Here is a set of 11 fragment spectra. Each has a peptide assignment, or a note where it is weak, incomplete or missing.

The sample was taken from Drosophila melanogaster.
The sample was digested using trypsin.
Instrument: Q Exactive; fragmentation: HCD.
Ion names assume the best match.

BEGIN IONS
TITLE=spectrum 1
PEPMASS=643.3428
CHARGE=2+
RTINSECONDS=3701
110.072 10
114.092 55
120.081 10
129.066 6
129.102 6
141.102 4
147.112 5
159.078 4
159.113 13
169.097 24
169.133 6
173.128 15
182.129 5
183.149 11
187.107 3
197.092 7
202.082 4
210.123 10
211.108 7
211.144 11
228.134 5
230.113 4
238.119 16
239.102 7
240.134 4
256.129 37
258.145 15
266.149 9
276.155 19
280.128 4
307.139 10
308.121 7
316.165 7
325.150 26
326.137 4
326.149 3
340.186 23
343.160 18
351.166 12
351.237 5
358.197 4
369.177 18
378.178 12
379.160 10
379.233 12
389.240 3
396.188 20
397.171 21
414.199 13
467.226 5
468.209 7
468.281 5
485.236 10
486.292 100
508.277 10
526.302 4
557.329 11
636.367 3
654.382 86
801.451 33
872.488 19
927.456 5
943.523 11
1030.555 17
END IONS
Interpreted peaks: none made
Peptide candidates: unassigned

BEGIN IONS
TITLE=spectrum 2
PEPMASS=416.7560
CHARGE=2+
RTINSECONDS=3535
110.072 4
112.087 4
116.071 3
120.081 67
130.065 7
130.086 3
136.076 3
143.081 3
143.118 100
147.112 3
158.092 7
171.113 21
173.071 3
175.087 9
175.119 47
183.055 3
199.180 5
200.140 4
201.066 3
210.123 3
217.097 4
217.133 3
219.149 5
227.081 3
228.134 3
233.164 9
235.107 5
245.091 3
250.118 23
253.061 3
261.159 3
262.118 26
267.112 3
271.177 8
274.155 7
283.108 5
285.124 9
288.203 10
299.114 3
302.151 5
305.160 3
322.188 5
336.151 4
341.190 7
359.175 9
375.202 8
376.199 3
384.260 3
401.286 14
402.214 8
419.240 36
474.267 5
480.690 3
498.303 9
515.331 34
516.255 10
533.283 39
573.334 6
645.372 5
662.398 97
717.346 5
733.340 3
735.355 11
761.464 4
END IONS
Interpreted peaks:
112.087	imm R-NH3
120.081	imm F
143.118	a2
158.092	y1-NH3
171.113	b2
175.119	y1
200.140	internal-NI-CO
228.134	internal-NI
262.118	internal-FN
271.177	y2-NH3
288.203	y2
375.202	internal-FNI
384.260	y3-NH3
401.286	y3
498.303	y4-NH3
515.331	y4
645.372	y5-NH3
662.398	y5
761.464	y6
Peptide candidates:
#1 AVFNILR - firm
Modifications: none | Chemical formula: C39H65N11O9 | Monoisotopic mass: 831.4967 Da | Precursor error: +0.9 ppm | Intensity explained: 61% | Bonds covered: 6 of 6 | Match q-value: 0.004

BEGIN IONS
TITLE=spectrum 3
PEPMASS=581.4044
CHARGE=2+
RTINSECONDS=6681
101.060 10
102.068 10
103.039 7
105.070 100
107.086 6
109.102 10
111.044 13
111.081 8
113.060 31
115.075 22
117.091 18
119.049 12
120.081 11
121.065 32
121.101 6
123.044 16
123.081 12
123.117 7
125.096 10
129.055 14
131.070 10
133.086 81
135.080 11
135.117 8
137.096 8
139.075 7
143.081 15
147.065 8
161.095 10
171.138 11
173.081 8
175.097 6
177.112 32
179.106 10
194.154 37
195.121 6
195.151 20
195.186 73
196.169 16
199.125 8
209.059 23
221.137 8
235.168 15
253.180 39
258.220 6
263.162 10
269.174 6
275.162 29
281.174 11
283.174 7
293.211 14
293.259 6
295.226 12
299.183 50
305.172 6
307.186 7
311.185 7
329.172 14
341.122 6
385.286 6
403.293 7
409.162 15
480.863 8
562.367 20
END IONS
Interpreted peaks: none made
Peptide candidates: not identified

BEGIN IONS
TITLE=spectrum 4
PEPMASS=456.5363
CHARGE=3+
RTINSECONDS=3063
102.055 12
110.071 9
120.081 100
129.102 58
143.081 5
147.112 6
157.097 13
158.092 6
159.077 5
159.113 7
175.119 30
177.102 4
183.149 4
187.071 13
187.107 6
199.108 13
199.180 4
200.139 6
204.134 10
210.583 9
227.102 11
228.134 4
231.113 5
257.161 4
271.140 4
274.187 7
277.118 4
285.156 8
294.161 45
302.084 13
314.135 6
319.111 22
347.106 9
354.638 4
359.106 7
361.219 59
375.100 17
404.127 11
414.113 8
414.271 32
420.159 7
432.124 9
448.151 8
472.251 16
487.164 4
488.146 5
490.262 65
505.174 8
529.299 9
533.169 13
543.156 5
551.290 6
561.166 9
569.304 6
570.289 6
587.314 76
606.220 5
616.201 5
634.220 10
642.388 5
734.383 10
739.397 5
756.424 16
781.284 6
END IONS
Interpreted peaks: none made
Peptide candidates: unassigned

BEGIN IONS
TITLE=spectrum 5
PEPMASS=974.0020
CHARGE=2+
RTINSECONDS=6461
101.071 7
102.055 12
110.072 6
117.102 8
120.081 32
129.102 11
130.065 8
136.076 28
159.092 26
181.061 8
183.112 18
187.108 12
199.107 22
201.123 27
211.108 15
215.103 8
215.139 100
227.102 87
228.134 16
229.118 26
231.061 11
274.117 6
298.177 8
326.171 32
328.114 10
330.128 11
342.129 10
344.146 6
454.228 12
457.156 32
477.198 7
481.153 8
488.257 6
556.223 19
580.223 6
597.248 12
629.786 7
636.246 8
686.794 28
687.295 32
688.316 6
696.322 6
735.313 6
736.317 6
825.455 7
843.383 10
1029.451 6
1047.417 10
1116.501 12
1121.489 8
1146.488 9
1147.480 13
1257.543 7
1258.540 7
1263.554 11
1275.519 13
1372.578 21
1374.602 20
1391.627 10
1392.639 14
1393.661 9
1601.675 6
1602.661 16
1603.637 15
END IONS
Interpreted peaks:
102.055	imm E
136.076	imm Y
201.123	a2
211.108	b2-H2O
215.139	y2
229.118	b2
636.246	b5
688.316	b12-NH3++
735.313	b6
1121.489	b9
1392.639	b12
Peptide candidates:
#1 DLYDEVKEELSALNIPV - good
Modifications: none | Chemical formula: C87H139N19O31 | Monoisotopic mass: 1945.9884 Da | Precursor error: +0.5 ppm | Intensity explained: 25% | Bonds covered: 6 of 16 | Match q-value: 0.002 | Protein: H/ACA ribonucleoprotein complex subunit 2 (NHP2, Q9V3U2)

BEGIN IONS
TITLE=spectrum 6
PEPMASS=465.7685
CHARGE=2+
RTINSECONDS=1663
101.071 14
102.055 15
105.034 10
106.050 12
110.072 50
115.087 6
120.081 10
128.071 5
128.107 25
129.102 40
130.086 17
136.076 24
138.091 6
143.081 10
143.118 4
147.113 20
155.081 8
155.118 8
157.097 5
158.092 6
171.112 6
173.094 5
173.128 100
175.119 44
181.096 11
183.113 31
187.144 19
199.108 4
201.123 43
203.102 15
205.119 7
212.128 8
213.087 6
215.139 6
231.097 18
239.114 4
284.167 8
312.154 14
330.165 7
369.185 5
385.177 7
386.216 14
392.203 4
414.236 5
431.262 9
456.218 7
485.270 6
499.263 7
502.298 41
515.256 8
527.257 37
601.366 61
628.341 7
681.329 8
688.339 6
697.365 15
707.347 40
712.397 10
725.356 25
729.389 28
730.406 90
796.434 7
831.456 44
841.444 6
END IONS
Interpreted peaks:
102.055	imm E
129.102	y1-H2O
130.086	y1-NH3
147.113	y1
173.128	a2
183.113	b2-H2O
201.123	b2
312.154	b3-H2O
330.165	b3
515.256	b5
601.366	y5
628.341	b6
712.397	y6-H2O
730.406	y6
Peptide candidates:
#1 LSEANIRK - tentative

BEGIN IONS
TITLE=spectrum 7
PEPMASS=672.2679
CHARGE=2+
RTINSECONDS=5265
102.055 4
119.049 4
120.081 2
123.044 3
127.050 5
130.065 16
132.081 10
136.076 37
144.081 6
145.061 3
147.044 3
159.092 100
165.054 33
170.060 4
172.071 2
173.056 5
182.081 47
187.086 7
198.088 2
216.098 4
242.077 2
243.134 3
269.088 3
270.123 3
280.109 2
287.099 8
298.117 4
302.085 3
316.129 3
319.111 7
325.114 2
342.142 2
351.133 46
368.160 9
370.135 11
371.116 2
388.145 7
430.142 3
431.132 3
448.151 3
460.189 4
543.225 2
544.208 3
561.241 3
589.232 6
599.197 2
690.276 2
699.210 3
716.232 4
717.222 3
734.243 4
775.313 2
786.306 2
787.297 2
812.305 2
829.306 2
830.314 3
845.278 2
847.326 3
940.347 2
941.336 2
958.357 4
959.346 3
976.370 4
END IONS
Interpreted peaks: none made
Peptide candidates: not identified

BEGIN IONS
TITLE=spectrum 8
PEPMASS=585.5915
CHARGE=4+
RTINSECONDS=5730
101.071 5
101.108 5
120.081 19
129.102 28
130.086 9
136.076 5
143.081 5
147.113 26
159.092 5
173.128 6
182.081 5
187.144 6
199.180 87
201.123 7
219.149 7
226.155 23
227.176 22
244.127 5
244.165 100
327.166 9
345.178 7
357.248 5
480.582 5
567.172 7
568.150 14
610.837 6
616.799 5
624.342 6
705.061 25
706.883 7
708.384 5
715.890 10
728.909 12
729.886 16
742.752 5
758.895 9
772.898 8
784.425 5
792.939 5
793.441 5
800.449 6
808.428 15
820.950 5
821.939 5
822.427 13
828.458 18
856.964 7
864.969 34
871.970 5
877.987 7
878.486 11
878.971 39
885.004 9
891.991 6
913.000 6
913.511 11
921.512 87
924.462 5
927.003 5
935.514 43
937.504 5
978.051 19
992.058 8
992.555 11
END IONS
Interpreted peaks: none made
Peptide candidates: none found

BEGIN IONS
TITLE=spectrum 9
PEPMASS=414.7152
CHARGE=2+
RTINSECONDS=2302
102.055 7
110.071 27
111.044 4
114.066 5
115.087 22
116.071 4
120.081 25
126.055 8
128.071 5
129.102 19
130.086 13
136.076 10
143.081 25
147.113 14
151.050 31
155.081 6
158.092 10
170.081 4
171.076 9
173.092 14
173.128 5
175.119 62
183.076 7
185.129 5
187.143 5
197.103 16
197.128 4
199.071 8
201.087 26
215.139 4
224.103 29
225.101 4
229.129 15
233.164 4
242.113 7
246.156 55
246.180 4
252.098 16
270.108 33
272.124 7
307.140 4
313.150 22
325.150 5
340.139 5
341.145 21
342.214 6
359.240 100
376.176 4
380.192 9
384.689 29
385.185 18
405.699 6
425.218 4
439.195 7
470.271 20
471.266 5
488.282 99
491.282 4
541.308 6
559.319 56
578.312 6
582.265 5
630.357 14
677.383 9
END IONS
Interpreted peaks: none made
Peptide candidates: no confident match

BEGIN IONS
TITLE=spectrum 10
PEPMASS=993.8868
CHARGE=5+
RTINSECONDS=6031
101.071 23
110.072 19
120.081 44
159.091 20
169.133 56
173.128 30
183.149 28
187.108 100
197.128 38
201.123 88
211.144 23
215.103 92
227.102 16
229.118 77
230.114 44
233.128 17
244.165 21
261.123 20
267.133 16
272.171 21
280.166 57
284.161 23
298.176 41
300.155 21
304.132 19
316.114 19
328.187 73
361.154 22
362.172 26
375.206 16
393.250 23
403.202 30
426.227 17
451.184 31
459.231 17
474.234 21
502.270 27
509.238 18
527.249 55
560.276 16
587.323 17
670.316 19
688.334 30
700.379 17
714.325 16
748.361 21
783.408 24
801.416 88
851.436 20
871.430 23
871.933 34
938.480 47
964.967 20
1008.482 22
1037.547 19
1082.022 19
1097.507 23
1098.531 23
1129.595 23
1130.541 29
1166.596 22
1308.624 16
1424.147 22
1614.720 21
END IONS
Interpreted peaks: none made
Peptide candidates: unidentified

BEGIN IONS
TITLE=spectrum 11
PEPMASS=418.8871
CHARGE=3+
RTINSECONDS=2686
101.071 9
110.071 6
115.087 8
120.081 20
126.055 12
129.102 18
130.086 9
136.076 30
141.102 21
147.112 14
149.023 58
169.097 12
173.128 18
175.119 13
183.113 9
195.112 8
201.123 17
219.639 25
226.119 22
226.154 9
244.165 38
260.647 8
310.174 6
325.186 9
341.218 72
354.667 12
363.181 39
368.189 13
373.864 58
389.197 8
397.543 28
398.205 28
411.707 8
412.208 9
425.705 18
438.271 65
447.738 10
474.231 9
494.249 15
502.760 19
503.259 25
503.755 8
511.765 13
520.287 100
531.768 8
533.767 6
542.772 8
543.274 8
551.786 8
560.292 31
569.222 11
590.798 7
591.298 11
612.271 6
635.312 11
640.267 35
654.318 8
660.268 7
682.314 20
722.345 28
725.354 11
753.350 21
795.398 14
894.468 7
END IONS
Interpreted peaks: none made
Peptide candidates: unassigned